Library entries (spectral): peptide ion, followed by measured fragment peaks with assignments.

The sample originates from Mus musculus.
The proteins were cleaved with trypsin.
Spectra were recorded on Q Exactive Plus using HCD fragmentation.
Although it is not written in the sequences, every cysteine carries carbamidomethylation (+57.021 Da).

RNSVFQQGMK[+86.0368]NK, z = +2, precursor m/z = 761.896
104.053	14	Imm-M
110.071	17	?
120.081	10	Imm-F
129.103	72	y1-H2O
130.086	27	y1-NH3
133.043	9	?
136.076	57	?
147.113	32	y1
149.807	44	?
149.822	32	?
152.107	22	?
170.118	90	?
173.478	24	?
175.119	11	?
187.144	63	?
209.093	12	?
216.100	10	?
226.119	22	?
233.091	13	?
239.113	11	?
244.130	23	y2-NH3
261.156	47	y2
271.152	10	b2
278.114	28	?
284.163	12	?
299.063	10	?
302.060	11	?
311.173	12	?
312.155	11	?
314.206	10	?
329.184	10	?
358.182	9	b3
361.210	11	?
371.200	28	?
389.202	40	?
389.254	15	?
403.205	10	?
414.202	10	?
429.257	26	a4
432.097	9	?
450.724	13	b8-NH3²⁺
457.255	32	b4
459.239	12	b8²⁺
469.916	9	?
472.250	18	?
475.290	40	y3
502.289	20	?
540.930	9	?
576.324	18	a5
604.318	46	b5
606.326	13	y4
610.260	12	?
614.355	14	?
615.358	16	?
638.299	37	?
642.352	23	?
643.368	9	?
644.293	9	?
663.352	19	y5
704.389	13	a6
705.384	15	?
715.367	11	?
732.382	46	b6
753.389	56	p-NH3²⁺
763.536	9	?
770.420	14	?
774.374	12	y6-NH3
832.443	31	a7
843.423	13	b7-NH3
857.007	9	?
860.448	25	b7
861.427	13	?
889.465	11	a8
900.443	12	b8-NH3
917.458	57	b8
919.454	11	y7
936.478	16	?
937.507	9	?
945.132	9	?
997.987	9	?
1003.474	18	?
1020.513	76	?
1031.466	13	b9-NH3
1048.502	100	b9
1065.526	54	?
1108.560	9	?
1126.597	9	?
1133.418	11	?
1157.645	10	?
1185.562	9	?
1217.627	11	?
1234.632	51	y10-H2O
1245.602	15	b10-NH3
1246.622	13	?
1262.628	21	b10
1348.681	12	y11-H2O
1359.638	9	b11-NH3
1377.671	27	?
1497.269	9	?
1523.796	10	?
Match confidence: 90%

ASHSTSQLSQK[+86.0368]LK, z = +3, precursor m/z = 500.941
101.071	5	Imm-Q
105.066	8	?
110.072	34	Imm-H
120.081	10	?
129.066	7	?
129.103	52	y1-H2O
130.087	28	y1-NH3
131.071	4	?
136.076	19	?
147.113	39	y1
152.108	19	?
153.066	5	?
157.098	11	?
170.118	65	?
173.129	4	?
173.482	8	?
175.119	9	?
181.061	5	?
185.093	19	?
187.145	42	?
197.129	9	?
198.089	4	internal-SQ-H2O
199.108	7	?
207.088	5	internal-SH-H2O
209.141	18	?
216.099	12	internal-SQ
225.100	16	internal-SH
227.103	8	?
237.136	16	?
240.135	5	?
258.146	5	?
260.116	6	?
260.198	20	y2
262.140	5	?
263.620	5	?
276.155	5	?
276.632	5	?
277.123	5	b6-H2O²⁺
278.125	10	b3-H2O
285.637	8	?
294.642	8	?
296.136	25	b3
298.179	8	?
300.227	12	internal-K[+86.0368]L-CO
312.157	5	?
318.195	7	?
318.690	6	?
323.634	5	?
326.176	9	?
327.649	4	?
328.224	5	internal-K[+86.0368]L
329.184	7	internal-SQL
330.168	5	?
332.639	12	?
336.207	6	y5-H2O²⁺
337.188	5	?
343.197	9	internal-QK[+86.0368]
365.159	6	b4-H2O
366.179	5	?
373.210	21	?
383.168	17	b4
384.189	8	?
395.173	5	?
412.220	7	internal-SQK[+86.0368]-H2O
428.270	11	?
430.232	36	internal-SQK[+86.0368]
448.196	7	?
456.284	5	internal-QK[+86.0368]L
458.262	7	?
464.190	5	?
466.207	17	b5-H2O
474.330	47	y3
484.216	13	b5
535.227	16	?
543.327	9	?
548.284	5	?
553.238	23	b6-H2O
570.267	8	?
571.243	12	b6
584.378	13	y4-H2O
585.363	23	y4-NH3
588.275	16	?
602.388	23	y4
608.310	6	?
609.317	6	?
613.339	6	?
627.339	16	?
628.351	10	?
629.344	4	?
630.364	9	?
647.361	5	?
663.291	5	?
664.272	5	?
671.412	6	y5-H2O
672.400	5	y5-NH3
681.297	25	b7-H2O
689.422	100	y5
699.305	28	b7
702.370	4	?
802.505	30	y6
Match confidence: 90%

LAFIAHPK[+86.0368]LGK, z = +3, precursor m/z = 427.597
110.072	54	Imm-H
115.087	2	?
120.081	92	Imm-F
129.103	25	y1-H2O
130.087	12	y1-NH3
136.076	3	?
136.087	4	?
147.113	13	y1
152.107	4	?
157.134	54	a2
164.082	2	?
166.062	4	?
170.118	14	?
173.480	3	?
175.120	2	?
181.109	14	internal-AH-CO
185.129	21	b2
186.123	5	y2-H2O
187.108	2	y2-NH3
187.145	4	?
191.119	34	internal-AF-CO
192.077	8	?
204.135	21	y2
209.104	22	internal-AH
211.145	2	?
212.119	3	?
219.114	24	internal-AF
230.002	2	?
233.166	37	internal-FI-CO
235.120	5	internal-HP
237.099	1	?
240.113	2	?
243.135	2	?
253.628	6	?
261.160	12	internal-FI
263.113	2	?
284.197	29	internal-PK[+86.0368]-CO
286.152	1	?
287.176	2	?
294.183	4	?
300.229	4	internal-K[+86.0368]L-CO
304.178	2	?
306.157	2	internal-AHP
311.151	2	?
312.193	57	internal-PK[+86.0368]
314.704	3	y5²⁺
317.219	20	y3
322.188	10	internal-IAH
325.202	2	?
328.224	2	internal-K[+86.0368]L
332.198	11	b3
350.184	1	?
374.229	3	?
383.235	12	y6²⁺
385.248	2	internal-K[+86.0368]LG
397.281	4	?
403.241	3	?
407.267	2	?
413.236	2	?
418.754	5	y7²⁺
424.231	5	?
425.277	27	internal-PK[+86.0368]L
431.242	12	?
441.262	7	?
449.250	3	internal-HPK[+86.0368]
469.258	6	internal-FIAH
475.297	4	y8²⁺
482.298	7	internal-PK[+86.0368]LG
492.292	2	?
495.271	1	?
500.309	7	?
506.246	4	?
512.301	5	?
520.291	7	internal-AHPK[+86.0368]
531.353	16	y4
540.297	4	?
548.833	3	y9²⁺
562.335	2	internal-HPK[+86.0368]L
584.347	2	y10²⁺
605.379	4	?
610.396	8	?
615.366	1	?
619.347	6	?
628.405	100	y5
633.374	10	?
637.357	2	?
690.400	2	?
691.391	1	?
746.460	2	?
747.454	14	?
752.444	2	?
765.463	9	y6
780.445	4	?
818.494	1	?
823.482	1	?
836.502	21	y7
838.496	2	?
851.479	2	?
866.541	1	?
949.586	7	y8
Match confidence: 90%

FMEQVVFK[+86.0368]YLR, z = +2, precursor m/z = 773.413
101.071	6	Imm-Q
101.674	2	?
102.055	6	Imm-E
104.053	6	Imm-M
110.072	2	?
118.488	2	?
120.081	43	Imm-F
129.065	10	?
129.102	10	?
130.065	3	?
130.086	2	?
133.044	3	?
136.076	11	Imm-Y
147.113	7	?
165.408	3	?
168.832	3	?
169.132	6	?
169.799	3	?
170.118	32	?
173.481	16	?
175.119	26	y1
179.937	3	?
187.144	16	?
197.129	6	?
200.072	3	?
200.139	6	?
203.119	81	?
221.918	4	?
233.096	5	internal-ME-CO
240.097	16	internal-EQ-H2O
251.121	79	a2
258.109	19	internal-EQ
261.091	10	internal-ME
262.091	7	?
274.751	8	?
279.117	24	b2
288.202	7	y2
297.185	6	?
298.118	6	?
339.165	10	?
362.208	9	internal-FK[+86.0368]
375.197	5	?
389.149	11	internal-MEQ
399.226	7	?
408.159	13	b3
425.188	6	?
432.183	5	?
451.269	14	y3
489.378	5	?
525.269	8	internal-FK[+86.0368]Y
536.221	9	b4
559.291	5	?
560.838	7	?
641.326	5	?
665.398	17	y4
666.391	7	?
684.318	5	?
771.285	6	?
812.469	71	y5
911.541	100	y6
964.530	5	?
990.530	7	?
1010.610	58	y7
1044.471	6	?
1051.572	5	?
1121.646	9	y8-NH3
1138.666	36	y8
1183.818	6	?
1250.705	7	?
1267.706	38	y9
1452.633	6	?
1467.248	6	?
Match confidence: 90%